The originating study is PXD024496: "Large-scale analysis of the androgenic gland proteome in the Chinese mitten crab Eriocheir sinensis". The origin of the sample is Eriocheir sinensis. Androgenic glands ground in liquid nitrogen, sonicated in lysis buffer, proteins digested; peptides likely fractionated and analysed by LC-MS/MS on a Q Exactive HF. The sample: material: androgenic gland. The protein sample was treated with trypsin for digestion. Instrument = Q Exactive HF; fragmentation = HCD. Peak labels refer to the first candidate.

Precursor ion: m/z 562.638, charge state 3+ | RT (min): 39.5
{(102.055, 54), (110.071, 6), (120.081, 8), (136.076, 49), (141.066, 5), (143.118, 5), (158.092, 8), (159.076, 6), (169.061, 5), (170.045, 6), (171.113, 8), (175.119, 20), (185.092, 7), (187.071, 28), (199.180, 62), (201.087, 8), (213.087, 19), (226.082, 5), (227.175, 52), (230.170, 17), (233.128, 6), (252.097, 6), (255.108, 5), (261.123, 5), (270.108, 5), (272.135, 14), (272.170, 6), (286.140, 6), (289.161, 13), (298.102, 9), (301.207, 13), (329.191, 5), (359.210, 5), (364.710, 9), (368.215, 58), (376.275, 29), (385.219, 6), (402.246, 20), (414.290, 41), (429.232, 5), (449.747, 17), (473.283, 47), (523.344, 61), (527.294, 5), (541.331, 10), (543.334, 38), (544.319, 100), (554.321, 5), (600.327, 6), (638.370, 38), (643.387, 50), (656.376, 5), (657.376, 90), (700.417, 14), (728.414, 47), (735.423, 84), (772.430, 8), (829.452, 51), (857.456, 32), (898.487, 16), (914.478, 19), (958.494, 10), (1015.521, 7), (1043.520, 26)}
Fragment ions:
- 102.055: imm E
- 143.118: internal-VA-CO
- 158.092: y1-NH3+
- 159.076: internal-EG-CO
- 169.061: internal-EG-H2O
- 171.113: internal-VA
- 175.119: y1+
- 187.071: internal-EG
- 201.087: internal-AE
- 230.170: whole tag
- 272.135: y2-NH3+
- 286.140: internal-GEV
- 289.161: y2+
- 301.207: b1+
- 385.219: y3-NH3+
- 402.246: y3+
- 414.290: b2+
- 473.283: y4+
- 527.294: y5-NH3+
- 543.334: b3+
- 544.319: y5+
- 643.387: y6+
- 657.376: b4+
- 700.417: a5+
- 728.414: b5+
- 772.430: y7+
- 829.452: y8+
- 857.456: b6+
- 914.478: b7+
- 958.494: y9+
- 1015.521: a8+
- 1043.520: b8+
Best match: (+229.16)-ALQ(+0.98)NAEGEVAALNR
ID confidence: 0.98
Mods: a TMT 6/10/11-plex tag on the N-terminus and deamidation on Q3; Elemental formula: C68[13C]4H121N20[15N]O25; Theoretical neutral mass: 1684.8947 Da; Cleavages seen: 13 of 13; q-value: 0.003